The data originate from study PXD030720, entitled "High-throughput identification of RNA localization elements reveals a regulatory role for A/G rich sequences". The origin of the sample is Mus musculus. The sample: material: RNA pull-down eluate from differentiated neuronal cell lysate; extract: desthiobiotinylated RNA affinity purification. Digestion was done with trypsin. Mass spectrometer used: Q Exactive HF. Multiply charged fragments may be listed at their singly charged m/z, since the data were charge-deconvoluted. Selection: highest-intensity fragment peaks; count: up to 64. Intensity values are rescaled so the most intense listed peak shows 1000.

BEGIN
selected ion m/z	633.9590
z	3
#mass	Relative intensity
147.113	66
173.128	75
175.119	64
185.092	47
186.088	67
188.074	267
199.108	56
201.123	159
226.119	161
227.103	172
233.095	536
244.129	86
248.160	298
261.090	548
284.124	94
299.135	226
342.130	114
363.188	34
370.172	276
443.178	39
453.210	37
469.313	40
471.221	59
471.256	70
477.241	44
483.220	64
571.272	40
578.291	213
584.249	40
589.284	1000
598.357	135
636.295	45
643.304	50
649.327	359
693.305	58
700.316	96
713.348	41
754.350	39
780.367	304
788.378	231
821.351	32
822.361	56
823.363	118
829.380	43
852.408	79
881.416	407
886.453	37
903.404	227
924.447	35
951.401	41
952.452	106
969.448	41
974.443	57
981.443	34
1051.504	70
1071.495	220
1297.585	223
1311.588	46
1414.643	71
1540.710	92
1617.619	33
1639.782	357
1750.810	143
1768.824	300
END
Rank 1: MEVDKPEPADAQPEDTK
Confidence: 99%
Molecular formula: C79H126N20O32S | Monoisotopic mass: 1898.8568 Da | Explained intensity: 58% | Taxon: Mus musculus
Marked peaks: 147.113 (y1), 199.108 (int(PE-28)), 226.119 (int(QP)), 227.103 (int(PE)), 233.095 (a2), 244.129 (int(DK)), 248.160 (y2), 261.090 (b2), 284.124 (int(PAD)), 342.130 (int(PED)), 363.188 (y3), 443.178 (int(PEDT)), 483.220 (int(PADAQ)), 571.272 (y5-18), 589.284 (y5), 700.316 (y6-17), 713.348 (y13^2+), 788.378 (y7), 829.380 (b7), 903.404 (y8), 974.443 (y9), 1071.495 (y10), 1297.585 (y12), 1311.588 (b12), 1540.710 (y14), 1639.782 (y15), 1750.810 (y16-18), 1768.824 (y16)